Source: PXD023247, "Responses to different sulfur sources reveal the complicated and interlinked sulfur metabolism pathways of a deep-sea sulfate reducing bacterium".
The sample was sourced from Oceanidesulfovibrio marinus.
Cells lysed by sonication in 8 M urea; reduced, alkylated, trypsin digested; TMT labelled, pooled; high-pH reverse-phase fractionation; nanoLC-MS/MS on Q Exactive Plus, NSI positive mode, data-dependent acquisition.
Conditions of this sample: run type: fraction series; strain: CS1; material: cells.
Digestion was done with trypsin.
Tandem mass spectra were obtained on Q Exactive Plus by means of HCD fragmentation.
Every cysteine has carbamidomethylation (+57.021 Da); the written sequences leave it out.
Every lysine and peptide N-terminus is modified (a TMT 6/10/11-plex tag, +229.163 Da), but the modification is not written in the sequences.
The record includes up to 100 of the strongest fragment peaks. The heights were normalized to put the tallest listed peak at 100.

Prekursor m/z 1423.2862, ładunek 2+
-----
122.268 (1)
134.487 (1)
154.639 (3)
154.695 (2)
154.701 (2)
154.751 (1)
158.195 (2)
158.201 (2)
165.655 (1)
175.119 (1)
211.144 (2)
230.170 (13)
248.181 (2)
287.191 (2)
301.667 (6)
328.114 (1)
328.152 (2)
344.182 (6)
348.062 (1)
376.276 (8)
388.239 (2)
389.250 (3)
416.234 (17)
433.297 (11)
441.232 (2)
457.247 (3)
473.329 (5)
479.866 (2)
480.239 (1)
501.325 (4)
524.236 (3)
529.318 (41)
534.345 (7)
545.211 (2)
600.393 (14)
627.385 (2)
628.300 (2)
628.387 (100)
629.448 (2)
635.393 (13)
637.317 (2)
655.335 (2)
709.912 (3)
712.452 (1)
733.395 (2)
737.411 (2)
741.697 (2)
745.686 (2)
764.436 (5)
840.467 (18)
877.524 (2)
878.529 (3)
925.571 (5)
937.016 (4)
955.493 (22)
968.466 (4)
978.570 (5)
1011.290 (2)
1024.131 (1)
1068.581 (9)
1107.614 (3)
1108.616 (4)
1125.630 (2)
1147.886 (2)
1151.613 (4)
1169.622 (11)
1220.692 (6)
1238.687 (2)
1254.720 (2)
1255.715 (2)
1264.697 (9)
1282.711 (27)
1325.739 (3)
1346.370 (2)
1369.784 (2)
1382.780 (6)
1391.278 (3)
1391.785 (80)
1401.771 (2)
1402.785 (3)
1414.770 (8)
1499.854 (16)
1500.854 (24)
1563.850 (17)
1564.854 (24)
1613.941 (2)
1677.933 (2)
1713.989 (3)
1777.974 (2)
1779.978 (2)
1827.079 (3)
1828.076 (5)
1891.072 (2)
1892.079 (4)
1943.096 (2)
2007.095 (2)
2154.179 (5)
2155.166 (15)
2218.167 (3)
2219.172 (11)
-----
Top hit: GELVPDDITIPM[Oxidation]VLETLETTGK, 0.99
Elemental formula: C120[13C]8H215N25[15N]2O42S | Intensity explained: 69% | Bond coverage: 18 of 21 | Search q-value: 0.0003 | Precursor neutral mass: 2844.558 Da | Residues whose order the peaks leave open: P5-D6, P11-V13
Labelled peaks: internal IP (211.144), cleaved tag (230.170), b1 (287.191), internal PDD (328.114), internal LET (344.182), y1 (376.276), a2 (388.239), b2 (416.234), y2 (433.297), internal IPM[Oxidation]V (457.247), a3 (501.325), b3 (529.318), y3 (534.345), a4 (600.393), b4 (628.387), y4 (635.393), y5 (764.436), b6 (840.467), y6 (877.524), b7 (955.493), y7 (978.570), b8 (1068.581), y8 (1107.614), y8+i (1108.616), b9-H2O (1151.613), b9 (1169.622), y9 (1220.692), a10 (1254.720), a10+i (1255.715), b10-H2O (1264.697), b10 (1282.711), prec-CH4SO(2+) (1391.278), prec-NH3(2+) (1414.770), y12-CH4SO (1499.854), y12-CH4SO+i (1500.854), y12 (1563.850), y12+i (1564.854), y14-CH4SO (1713.989), y14 (1777.974), y15-CH4SO (1827.079), y15-CH4SO+i (1828.076), y15 (1891.072), y15+i (1892.079), y18-CH4SO (2154.179), y18 (2218.167)